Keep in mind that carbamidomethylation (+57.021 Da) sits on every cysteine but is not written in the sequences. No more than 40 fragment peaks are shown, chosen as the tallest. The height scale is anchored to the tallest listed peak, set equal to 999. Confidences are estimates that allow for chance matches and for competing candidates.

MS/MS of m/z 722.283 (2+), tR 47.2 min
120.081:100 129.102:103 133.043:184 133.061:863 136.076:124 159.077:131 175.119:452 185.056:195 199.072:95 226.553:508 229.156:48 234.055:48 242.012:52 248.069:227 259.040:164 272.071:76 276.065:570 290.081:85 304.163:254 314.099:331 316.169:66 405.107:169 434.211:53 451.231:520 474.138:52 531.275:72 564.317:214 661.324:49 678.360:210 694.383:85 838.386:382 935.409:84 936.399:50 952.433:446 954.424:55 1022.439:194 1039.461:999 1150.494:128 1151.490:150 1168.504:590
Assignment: DCESNCNLFER
Estimated confidence: firm, 99%
Modified residues: only the fixed ones; Molecular formula: C56H86N18O23S2; Monoisotopic mass: 1442.5555 Da; Matched intensity: 66%; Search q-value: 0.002; Neutral mass: 1442.551 Da; Order not shown by the fragments: D1-C2
Explained peaks: y8 (1039.461), y9 (1168.504), b2 (276.065), y3 (451.231), y1 (175.119), y7 (952.433), y6 (838.386), y2 (304.163), a2 (248.069), y4 (564.317), y5 (678.360), y8-NH3 (1022.439), C(cam) immonium (133.043), b3 (405.107), y9-NH3 (1151.490), y9-H2O (1150.494), F immonium (120.081), int. CE (290.081), y7-NH3 (935.409), int. CE-H2O (272.071), y5-NH3 (661.324)

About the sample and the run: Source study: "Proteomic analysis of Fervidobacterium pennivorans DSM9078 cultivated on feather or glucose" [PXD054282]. Sample organism: Fervidobacterium pennivorans DSM 9078. Recorded for this sample: strain: DSM 9078; genome: CP003260. The protease here was trypsin. Data acquired on Orbitrap Exploris 480.